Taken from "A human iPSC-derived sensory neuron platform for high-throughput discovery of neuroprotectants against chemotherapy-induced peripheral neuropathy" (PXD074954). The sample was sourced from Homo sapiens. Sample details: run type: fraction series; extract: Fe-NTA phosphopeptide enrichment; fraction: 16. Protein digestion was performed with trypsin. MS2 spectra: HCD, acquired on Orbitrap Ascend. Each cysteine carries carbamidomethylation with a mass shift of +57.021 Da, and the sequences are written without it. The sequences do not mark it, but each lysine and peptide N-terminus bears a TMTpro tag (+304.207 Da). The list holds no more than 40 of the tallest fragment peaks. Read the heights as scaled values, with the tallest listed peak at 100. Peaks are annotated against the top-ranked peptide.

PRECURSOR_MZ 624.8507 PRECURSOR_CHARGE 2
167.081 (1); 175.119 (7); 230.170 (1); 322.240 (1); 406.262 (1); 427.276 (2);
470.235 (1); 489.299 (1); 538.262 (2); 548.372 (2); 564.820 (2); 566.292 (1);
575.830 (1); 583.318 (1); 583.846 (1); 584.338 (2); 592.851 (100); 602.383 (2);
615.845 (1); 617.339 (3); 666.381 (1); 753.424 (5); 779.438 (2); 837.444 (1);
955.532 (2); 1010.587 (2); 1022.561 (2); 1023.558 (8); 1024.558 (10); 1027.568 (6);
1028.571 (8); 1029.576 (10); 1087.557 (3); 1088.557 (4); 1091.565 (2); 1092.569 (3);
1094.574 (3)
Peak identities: 175.12 -> y1 +R; 470.24 -> y4 +S[-18.0106]PE; 583.32 -> y5 +I; 406.26 -> b1 +T; 666.38 -> b3 +M[+15.9949]I; 566.29 -> y5-NH3; 779.44 -> y7-CH4SO; 489.30 -> b2-CH4SO; 602.38 -> b3-CH4SO; 1010.59 -> b7-CH4SO; 592.85 -> prec-CH4SO++; 615.85 -> prec-H2O++
Peptide: TM[+15.9949]IIS[-18.0106]PER
P(correct): 0.35
Other possibilities: something unlisted 0.65